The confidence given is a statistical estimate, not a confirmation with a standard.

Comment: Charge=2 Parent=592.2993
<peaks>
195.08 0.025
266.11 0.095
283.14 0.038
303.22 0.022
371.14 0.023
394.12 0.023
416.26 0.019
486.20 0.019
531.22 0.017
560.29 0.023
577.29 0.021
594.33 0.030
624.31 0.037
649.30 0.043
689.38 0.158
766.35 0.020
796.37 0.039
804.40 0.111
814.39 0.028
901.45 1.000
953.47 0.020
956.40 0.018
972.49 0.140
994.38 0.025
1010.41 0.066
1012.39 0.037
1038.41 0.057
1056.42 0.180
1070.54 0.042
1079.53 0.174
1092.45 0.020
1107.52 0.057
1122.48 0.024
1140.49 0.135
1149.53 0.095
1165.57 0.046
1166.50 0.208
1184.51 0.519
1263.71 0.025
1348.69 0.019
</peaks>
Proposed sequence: NPAPDLC[+57.0215]IQR, 0.99
Elemental formula: C49H82N16O16S; Calculated monoisotopic mass: 1182.5815 Da; Precursor mass error: +2.1 ppm; Protein: L-threonine 3-dehydrogenase, mitochondrial (Tdh, Q8K3F7); Location: 181-190; Precursor neutral mass: 1182.584 Da; Order not shown by the fragments: N1-P2, L6-C7, I8-R10
Identified fragments:
* 195.08 = b2-17
* 266.11 = b3-17
* 283.14 = b3
* 416.26 = y3
* 486.20 = int(PDLC[+57.0215])
* 689.38 = y5
* 804.40 = y6
* 901.45 = y7
* 972.49 = y8

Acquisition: The sample was obtained from Mus musculus. Sample details: treatment: proximity-dependent biotinylation of Lima1 interactors; extract: anti-biotin antibody enrichment of biotinylated peptides. The digest was prepared with trypsin. Instrument of acquisition: timsTOF Pro. Processing: isotope clusters collapsed and converted to charge 1; other peaks left as measured.